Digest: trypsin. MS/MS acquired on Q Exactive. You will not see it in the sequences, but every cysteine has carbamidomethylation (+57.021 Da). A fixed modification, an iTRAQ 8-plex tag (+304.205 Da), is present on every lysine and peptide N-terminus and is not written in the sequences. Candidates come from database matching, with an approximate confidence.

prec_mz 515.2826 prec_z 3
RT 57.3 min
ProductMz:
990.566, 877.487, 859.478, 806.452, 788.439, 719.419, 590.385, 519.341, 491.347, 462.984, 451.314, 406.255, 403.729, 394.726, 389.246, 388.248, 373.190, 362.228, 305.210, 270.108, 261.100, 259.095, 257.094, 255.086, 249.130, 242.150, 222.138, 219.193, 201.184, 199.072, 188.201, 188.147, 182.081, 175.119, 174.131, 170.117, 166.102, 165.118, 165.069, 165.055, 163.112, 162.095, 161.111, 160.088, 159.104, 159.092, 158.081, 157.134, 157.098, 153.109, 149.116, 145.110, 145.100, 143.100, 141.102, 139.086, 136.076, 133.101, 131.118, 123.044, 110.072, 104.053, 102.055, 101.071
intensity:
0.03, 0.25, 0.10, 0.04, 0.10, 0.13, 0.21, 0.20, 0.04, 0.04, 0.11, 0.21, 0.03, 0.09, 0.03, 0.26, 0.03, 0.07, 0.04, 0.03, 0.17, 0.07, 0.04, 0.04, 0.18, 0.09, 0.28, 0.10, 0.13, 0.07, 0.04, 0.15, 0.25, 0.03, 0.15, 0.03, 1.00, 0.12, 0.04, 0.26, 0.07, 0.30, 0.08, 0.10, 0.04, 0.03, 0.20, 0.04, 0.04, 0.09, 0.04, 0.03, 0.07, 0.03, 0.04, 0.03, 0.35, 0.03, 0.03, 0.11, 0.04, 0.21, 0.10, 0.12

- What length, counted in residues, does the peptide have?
  11 residues long.

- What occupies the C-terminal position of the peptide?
  Y (tyrosine).

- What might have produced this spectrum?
  1. TLAESALQMLY (confidence 99%)

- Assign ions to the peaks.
  101.071 -> Q immonium, 102.055 -> E immonium, 104.053 -> M immonium, 136.076 -> Y immonium, 182.081 -> y1+, 305.210 -> whole tag, 373.190 -> int(LQM), 406.255 -> b1+, 491.347 -> a2+, 519.341 -> b2+, 590.385 -> b3+, 719.419 -> b4+, 788.439 -> b5-H2O+, 806.452 -> b5+, 859.478 -> b6-H2O+, 877.487 -> b6+, 990.566 -> b7+